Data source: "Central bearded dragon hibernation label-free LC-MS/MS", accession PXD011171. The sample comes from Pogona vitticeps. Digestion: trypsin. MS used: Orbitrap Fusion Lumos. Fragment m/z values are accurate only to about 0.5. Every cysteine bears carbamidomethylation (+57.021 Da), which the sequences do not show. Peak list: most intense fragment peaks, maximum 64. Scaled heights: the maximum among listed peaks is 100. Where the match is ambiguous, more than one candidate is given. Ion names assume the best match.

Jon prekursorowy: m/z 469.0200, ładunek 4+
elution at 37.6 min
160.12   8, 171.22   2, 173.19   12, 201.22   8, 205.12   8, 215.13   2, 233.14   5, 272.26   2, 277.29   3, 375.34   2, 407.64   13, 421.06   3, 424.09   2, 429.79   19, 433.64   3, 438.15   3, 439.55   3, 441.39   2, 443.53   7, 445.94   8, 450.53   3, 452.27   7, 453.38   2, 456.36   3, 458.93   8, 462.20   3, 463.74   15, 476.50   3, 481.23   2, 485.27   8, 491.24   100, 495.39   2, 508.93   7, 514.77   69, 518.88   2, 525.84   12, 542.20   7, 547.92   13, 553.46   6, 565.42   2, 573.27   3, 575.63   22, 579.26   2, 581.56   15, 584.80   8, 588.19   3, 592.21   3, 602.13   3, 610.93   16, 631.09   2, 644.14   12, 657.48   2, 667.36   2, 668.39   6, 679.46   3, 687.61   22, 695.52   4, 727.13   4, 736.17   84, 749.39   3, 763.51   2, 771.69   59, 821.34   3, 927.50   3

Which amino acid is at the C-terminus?
Arginine, i.e. R.

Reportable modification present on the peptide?
The answer is no.

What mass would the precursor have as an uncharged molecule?
Neutral mass: 1872.051 Da; formula: (m/z − 1.00728) × 4.

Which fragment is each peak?
y13^3 (491.24), y13^2 (736.17), y14^3 (514.77), y14^2 (771.69), y10^2 (575.63), y12^2 (687.61), y11^3 (429.79), y16^3 (581.56), y15^3 (547.92), y11^2 (644.14), y9^2 (525.84), y12^3 (458.93), a2 (205.12), y5 (553.46), b2 (233.14), y4 (456.36), y8^2 (476.50), b2-H2O (215.13), y6 (667.36)

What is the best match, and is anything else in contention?
MTVAPSHVVRKNPPLAR
Confidence: near certain, 99%
Could also be: none

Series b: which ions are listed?
b2.